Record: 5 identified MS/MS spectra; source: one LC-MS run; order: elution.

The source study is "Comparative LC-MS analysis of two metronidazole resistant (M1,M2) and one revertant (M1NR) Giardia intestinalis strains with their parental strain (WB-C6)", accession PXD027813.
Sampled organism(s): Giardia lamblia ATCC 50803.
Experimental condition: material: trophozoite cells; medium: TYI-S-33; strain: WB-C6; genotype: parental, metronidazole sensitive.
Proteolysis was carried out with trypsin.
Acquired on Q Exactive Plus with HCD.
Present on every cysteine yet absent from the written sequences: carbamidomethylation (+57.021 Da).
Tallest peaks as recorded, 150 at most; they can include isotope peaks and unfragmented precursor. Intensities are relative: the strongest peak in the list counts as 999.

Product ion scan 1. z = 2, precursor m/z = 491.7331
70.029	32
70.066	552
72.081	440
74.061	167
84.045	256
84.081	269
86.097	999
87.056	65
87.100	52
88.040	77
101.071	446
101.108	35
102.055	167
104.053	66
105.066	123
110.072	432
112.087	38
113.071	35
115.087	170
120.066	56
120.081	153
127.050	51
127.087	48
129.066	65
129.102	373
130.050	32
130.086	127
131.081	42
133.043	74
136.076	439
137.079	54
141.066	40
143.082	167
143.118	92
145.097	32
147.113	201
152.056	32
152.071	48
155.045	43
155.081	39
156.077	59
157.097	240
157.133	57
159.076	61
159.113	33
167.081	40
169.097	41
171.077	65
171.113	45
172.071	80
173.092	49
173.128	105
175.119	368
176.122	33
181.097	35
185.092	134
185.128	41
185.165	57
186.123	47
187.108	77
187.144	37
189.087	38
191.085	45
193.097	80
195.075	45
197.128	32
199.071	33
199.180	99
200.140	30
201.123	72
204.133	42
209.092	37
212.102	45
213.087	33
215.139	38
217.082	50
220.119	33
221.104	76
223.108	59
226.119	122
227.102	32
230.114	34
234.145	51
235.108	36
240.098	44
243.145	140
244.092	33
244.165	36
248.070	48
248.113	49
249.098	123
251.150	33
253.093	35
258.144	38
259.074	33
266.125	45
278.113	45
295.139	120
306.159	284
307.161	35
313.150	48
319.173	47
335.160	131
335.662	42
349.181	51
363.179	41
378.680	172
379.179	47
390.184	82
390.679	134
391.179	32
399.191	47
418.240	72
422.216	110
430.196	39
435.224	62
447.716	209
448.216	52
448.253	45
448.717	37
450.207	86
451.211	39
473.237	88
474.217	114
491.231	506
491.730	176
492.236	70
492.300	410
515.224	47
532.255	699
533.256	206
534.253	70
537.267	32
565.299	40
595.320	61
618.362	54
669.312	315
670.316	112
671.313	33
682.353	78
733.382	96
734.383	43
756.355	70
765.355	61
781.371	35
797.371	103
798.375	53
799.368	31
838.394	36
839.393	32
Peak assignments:
72.081 imm. V
175.119 y1
84.045 imm. E-H2O
491.730 p++
102.055 imm. E
120.081 imm. F
172.071 b2
682.353 y6
492.236 p++ isotope
87.056 imm. N
595.320 y5
349.181 y3
448.253 y4
155.045 b2-NH3
112.087 imm. R-NH3
176.122 y1 isotope
Top hit: GNESFVSSR [90%]
Modified residues: none; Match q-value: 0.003

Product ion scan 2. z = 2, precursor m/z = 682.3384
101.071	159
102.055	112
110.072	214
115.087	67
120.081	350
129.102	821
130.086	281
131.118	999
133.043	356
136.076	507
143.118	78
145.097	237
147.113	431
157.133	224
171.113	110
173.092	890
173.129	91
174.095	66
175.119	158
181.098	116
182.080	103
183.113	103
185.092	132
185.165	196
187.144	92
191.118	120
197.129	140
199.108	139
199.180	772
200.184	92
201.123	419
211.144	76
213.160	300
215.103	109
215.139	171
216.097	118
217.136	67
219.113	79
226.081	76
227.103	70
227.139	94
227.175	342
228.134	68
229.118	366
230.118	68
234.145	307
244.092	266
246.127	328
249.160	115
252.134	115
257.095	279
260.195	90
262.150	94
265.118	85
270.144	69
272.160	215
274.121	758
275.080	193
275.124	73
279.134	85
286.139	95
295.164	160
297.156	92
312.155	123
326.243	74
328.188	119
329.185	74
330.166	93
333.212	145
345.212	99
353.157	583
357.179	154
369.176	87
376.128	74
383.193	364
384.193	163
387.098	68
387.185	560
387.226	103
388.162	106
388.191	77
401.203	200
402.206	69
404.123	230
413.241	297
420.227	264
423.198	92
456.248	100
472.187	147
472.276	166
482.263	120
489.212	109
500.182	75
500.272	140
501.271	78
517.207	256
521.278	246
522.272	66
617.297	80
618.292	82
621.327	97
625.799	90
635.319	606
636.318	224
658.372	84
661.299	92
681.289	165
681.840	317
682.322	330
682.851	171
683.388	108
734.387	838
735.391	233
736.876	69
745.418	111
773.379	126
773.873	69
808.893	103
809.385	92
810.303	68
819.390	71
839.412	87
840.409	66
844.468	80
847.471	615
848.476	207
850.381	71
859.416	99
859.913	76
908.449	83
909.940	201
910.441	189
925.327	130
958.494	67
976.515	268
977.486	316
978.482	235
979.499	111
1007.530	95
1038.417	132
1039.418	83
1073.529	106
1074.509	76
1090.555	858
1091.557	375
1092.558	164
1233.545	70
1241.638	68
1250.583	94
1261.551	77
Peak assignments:
1090.555 y9
734.387 y6
129.102 y1-H2O
274.121 b2
847.471 y7
635.319 y5
147.113 y1
1091.557 y9 isotope
133.043 imm. C(cam)
246.127 a2
130.086 y1-NH3
976.515 y8
420.227 y3
517.207 b4
521.278 y4
735.391 y6 isotope
404.123 int(CNE)
636.318 y5 isotope
848.476 y7 isotope
1092.558 y9 2nd isotope
357.179 int(NEL)
102.055 imm. E
489.212 a4
1073.529 y9-NH3
388.162 b3
456.248 int(NELV)
1250.583 y10
260.195 y2
625.799 y10++
618.292 y5-NH3
500.182 b4-NH3
376.128 int(NTC)
275.124 b2 isotope
1233.545 y10-NH3
958.494 y8-H2O
Top hit: LCNELVNTCIK [99%]
Modified residues: only the fixed ones; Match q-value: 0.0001

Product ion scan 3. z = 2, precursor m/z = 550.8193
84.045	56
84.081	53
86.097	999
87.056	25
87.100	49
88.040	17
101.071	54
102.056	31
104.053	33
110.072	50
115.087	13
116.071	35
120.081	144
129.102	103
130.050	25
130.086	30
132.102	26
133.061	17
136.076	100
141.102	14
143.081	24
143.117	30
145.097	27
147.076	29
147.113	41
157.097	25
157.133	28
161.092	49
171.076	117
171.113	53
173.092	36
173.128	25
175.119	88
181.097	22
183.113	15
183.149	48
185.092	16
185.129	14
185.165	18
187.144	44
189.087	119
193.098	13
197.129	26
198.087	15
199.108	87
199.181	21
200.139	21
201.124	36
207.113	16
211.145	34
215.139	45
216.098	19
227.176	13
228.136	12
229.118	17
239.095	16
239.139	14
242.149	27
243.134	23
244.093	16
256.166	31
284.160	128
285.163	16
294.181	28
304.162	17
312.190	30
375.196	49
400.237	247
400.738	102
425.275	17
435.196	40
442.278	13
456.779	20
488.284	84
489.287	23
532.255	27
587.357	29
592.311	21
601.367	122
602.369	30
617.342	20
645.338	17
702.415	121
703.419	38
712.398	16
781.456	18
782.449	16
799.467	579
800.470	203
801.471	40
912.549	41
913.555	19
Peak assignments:
86.097 imm. L/I
799.467 y7
400.237 y7++
800.470 y7 isotope
284.160 b3-H2O
601.367 y5
702.415 y6
189.087 b2
171.076 b2-H2O
400.738 y7++ isotope
175.119 y1
199.108 int(PT)
488.284 y4
84.045 imm. E-H2O
171.113 int(PT-CO)
87.100 imm. L/I isotope
375.196 y3
161.092 a2
183.149 int(LP-CO)
215.139 int(TL)
187.144 int(TL-CO)
912.549 y8
801.471 y7 2nd isotope
703.419 y6 isotope
211.145 int(LP)
102.056 imm. E
602.369 y5 isotope
312.190 int(TLP)
157.133 int(IA-CO)
294.181 int(TLP-H2O)
197.129 int(TL-H2O)
489.287 y4 isotope
181.097 int(PT-H2O)
199.181 int(LI-CO)
456.779 y8++
913.555 y8 isotope
781.456 y7-H2O
425.275 int(LPTL)
304.162 y2
285.163 b3-H2O isotope
185.129 int(IA)
227.176 int(LI)
Top hit: STLPTLIAER [99%]
Modified residues: none; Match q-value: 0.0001

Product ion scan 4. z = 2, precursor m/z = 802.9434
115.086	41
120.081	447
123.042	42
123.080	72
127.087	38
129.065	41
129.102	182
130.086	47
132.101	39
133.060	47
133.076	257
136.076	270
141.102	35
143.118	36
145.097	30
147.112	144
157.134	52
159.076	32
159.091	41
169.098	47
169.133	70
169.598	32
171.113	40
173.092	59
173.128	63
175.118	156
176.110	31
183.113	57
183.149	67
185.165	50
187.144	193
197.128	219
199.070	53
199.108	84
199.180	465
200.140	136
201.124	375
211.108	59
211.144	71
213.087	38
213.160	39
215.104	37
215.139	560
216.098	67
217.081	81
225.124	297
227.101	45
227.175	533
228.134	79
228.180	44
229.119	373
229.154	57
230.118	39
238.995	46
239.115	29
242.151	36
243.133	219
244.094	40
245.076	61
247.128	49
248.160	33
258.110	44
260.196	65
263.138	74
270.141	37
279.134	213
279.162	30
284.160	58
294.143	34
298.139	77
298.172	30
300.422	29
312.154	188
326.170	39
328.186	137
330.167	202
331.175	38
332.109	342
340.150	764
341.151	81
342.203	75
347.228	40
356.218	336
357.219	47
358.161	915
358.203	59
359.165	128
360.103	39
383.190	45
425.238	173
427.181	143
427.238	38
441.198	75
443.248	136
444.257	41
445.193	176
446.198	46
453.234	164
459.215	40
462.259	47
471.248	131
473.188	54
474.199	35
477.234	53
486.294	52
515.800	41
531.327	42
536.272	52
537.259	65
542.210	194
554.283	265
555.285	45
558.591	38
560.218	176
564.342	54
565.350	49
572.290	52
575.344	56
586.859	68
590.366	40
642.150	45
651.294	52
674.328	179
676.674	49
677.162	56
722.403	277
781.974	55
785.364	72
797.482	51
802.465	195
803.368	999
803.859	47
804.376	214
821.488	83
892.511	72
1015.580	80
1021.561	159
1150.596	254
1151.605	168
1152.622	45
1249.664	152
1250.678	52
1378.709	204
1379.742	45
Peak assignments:
358.161 int(EVE)
340.150 int(EVE-H2O)
227.175 b2
199.180 a2
120.081 imm. F
356.218 b3
722.403 y6
1150.596 y10
1378.709 y12
129.102 y1-H2O
1151.605 y10 isotope
1021.561 y9
1249.664 y11
147.112 y1
471.248 int(LEVE)
359.165 int(EVE) isotope
821.488 y7
341.151 int(EVE-H2O) isotope
342.203 int(LEV)
892.511 y8
260.196 y2
575.344 y5
1250.678 y11 isotope
357.219 b3 isotope
462.259 y4
130.086 y1-NH3
228.180 b2 isotope
347.228 y3
Top hit: LLEVEEAVFLDSIK [99%]
Modified residues: none; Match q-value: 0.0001

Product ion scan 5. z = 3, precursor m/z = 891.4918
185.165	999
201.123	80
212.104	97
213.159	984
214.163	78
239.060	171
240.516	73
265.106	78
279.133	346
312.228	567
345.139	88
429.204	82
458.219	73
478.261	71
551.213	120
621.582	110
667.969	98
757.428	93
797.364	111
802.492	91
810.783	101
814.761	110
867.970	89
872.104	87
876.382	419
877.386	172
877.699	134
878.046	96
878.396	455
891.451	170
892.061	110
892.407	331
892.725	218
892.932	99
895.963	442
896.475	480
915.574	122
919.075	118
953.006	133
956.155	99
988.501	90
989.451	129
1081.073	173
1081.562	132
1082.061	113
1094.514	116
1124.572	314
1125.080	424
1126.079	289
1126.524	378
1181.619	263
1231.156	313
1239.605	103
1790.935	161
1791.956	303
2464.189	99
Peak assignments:
185.165 a2
213.159 b2
312.228 b3
895.963 y15++
1125.080 y20++ isotope
876.382 y7
1126.524 y9
1124.572 y20++
1081.073 y19++
877.386 y7 isotope
1790.935 y15
989.451 y8
551.213 y4
1239.605 y10
345.139 int(SADA)
201.123 int(LS)
214.163 b2 isotope
Top hit: LVVLSADALPLELVLHLPEVCEDK [90%]
Modified residues: only the fixed ones; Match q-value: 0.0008